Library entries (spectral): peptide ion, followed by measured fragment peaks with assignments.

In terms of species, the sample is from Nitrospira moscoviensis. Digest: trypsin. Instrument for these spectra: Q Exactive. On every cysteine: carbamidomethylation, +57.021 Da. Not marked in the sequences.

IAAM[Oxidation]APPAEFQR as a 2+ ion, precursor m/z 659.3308
(96.95;5)
(110.07;6)
(120.05;6)
(127.09;6)
(129.10;24)
(138.05;15)
(153.58;5)
(155.08;6)
(157.13;18) <a2+>
(169.10;6) <internal AP>
(175.12;10) <y1+>
(185.13;30) <b2+>
(191.08;8) <internal AM[Oxidation]-CO>
(202.05;10)
(209.04;5)
(219.08;27) <internal AM[Oxidation]>
(226.12;9)
(236.10;5)
(256.16;26) <b3+>
(282.18;8)
(290.11;28) <internal AAM[Oxidation]>
(316.13;5) <internal M[Oxidation]AP>
(318.11;12)
(332.16;5)
(361.15;13) <internal AAM[Oxidation]A>
(403.20;6) <b4+>
(422.72;45) <y7++>
(450.24;10) <y3+>
(470.37;5)
(512.35;5)
(543.79;5)
(747.38;28) <y6+>
(827.39;8) <y7-NH3+>
(844.43;100) <y7+>
(846.42;9)
(915.47;39) <y8+>
(998.48;8)
(1069.54;6) <y10-CH4SO+>
(1086.55;7)
(1191.96;5)
Estimated confidence: 0.99

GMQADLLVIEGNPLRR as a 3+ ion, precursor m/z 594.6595
(129.10;66)
(130.06;32)
(136.08;63)
(147.11;33)
(155.08;30)
(157.13;62)
(159.09;30)
(161.07;42) <a2+>
(166.05;31)
(171.11;19)
(173.13;34)
(175.12;100) <y1+>
(185.13;65)
(189.07;21) <b2+>
(201.12;33)
(215.14;18)
(226.12;20)
(229.12;24)
(239.09;37)
(285.01;52)
(299.06;30)
(301.19;27)
(342.20;19) <internal DLL>
(355.07;81)
(357.06;51)
(433.21;41)
(527.31;24) <y9++>
(583.85;23) <y10++>
(640.39;39) <y11++>
(697.91;55) <y12++>
(712.42;21) <y6+>
(733.42;55) <y13++>
(761.43;28)
(788.94;52) <y14-NH3++>
(797.45;42) <y14++>
(801.45;22)
(890.47;63)
(937.51;25) <y8-NH3+>
(990.53;21)
(1003.56;21)
Estimated confidence: 0.99

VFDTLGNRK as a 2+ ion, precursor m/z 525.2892
(81.32;13)
(86.10;28) <L/I immonium>
(110.07;20)
(112.09;17) <R-NH3 immonium>
(115.30;13)
(117.59;16)
(120.08;100) <F immonium>
(129.10;32) <y1-H2O+>
(153.59;16)
(166.31;13)
(176.30;16)
(197.10;14)
(219.15;79) <a2+>
(247.14;23) <b2+>
(301.03;19)
(394.74;15)
(470.37;28)
(474.28;33) <y4+>
(475.75;19) <y8++>
(493.76;20)
(533.69;15)
(560.31;24)
(569.27;17)
(587.36;27) <y5+>
(656.37;20)
(688.41;42) <y6+>
(803.43;53) <y7+>
(951.49;17)
Estimated confidence: 0.99

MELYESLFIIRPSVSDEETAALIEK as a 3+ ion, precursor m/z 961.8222
(203.10;6) <internal ET-CO>
(215.14;10) <internal EL-CO>
(217.14;9)
(231.10;11) <internal ET>
(233.09;42) <a2+>
(240.13;8)
(243.13;8) <internal EL>
(245.13;6)
(249.16;14) <internal LY-CO>
(258.14;24) <y2-H2O+>
(261.09;100) <b2+>
(276.15;20) <y2+>
(277.15;11) <internal LY>
(293.11;9) <internal YE>
(330.16;8) <internal ESL>
(362.13;5) <internal YES-H2O>
(374.17;35) <b3+>
(380.14;6) <internal YES>
(389.24;19) <y3+>
(406.19;7) <internal ELY>
(464.25;8)
(475.22;7)
(502.32;12) <y4+>
(573.36;8) <y5+>
(723.36;6)
(730.46;6)
(822.92;6) <y15++>
(859.50;6)
(879.46;8) <y16++>
(879.97;6)
(936.00;8) <y17++>
(1009.54;15) <y18++>
(1066.59;7)
(1109.60;10) <y20++>
(1174.12;11) <y21++>
(1174.64;14)
(1255.66;12)
(1256.15;12)
(1312.70;8)
(1488.74;9) <y14+>
Estimated confidence: 0.99